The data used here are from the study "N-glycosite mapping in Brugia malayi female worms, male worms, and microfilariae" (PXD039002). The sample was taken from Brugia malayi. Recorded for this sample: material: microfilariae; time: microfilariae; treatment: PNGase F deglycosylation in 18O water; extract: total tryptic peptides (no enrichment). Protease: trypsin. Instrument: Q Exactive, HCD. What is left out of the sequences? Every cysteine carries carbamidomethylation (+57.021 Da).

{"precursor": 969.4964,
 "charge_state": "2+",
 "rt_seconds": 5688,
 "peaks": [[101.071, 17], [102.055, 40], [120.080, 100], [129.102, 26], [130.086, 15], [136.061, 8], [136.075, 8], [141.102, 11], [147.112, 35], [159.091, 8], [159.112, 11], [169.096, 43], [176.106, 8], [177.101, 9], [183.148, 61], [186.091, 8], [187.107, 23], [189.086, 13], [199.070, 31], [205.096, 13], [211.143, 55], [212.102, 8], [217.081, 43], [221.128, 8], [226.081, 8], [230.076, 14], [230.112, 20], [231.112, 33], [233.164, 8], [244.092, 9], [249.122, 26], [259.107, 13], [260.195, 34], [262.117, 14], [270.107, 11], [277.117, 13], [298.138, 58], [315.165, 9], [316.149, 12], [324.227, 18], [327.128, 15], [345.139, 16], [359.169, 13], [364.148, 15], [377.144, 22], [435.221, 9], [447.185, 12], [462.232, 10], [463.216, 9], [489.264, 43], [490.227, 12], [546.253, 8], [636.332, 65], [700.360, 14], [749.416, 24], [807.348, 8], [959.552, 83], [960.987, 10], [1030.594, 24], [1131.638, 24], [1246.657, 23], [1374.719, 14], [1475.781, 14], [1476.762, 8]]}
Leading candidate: VSEFTQDTAPIIFGGDIK
Reliability: very strong, 99%
Mods: none
Theoretical neutral mass: 1936.9782 Da
Error: +0.0 ppm
Matched intensity: 88%
Backbone bonds with an ion: 13 of 17
Source protein: Protein disulfide-isomerase (pdi, A0A1S0S010)
Residues: 239-256
Taxon: Brugia malayi
Order taken from the database: V1-S2, P10-I11, G14-D16
Peak identities: 101.071 (imm. Q) | 102.055 (imm. E) | 120.080 (imm. F) | 129.102 (y1-H2O) | 130.086 (y1-NH3) | 147.112 (y1) | 159.112 (a2) | 169.096 (b2-H2O) | 177.101 (int. FG-CO) | 183.148 (int. PI-CO) | 187.107 (b2) | 189.086 (int. SE-CO) | 199.070 (int. SE-H2O) | 205.096 (int. FG) | 211.143 (int. PI) | 212.102 (int. TQ-H2O) | 217.081 (int. SE) | 221.128 (int. FT-CO) | 230.076 (int. GGD) | 230.112 (int. TQ) | 231.112 (int. FT-H2O) | 244.092 (int. QD) | 249.122 (int. FT) | 259.107 (int. EF-H2O) | 260.195 (y2) | 262.117 (int. FGG) | 277.117 (int. EF) | 298.138 (b3-H2O) | 316.149 (b3) | 324.227 (int. PII) | 327.128 (int. TQD-H2O) | 345.139 (int. TQD) | 364.148 (int. SEF) | 377.144 (int. FGGD) | 435.221 (a4) | 463.216 (b4) | 489.264 (y5) | 546.253 (b5-H2O) | 636.332 (y6) | 749.416 (y7) | 807.348 (b7) | 959.552 (y9) | 960.987 (prec-NH3++) | 1030.594 (y10) | 1131.638 (y11) | 1246.657 (y12) | 1374.719 (y13)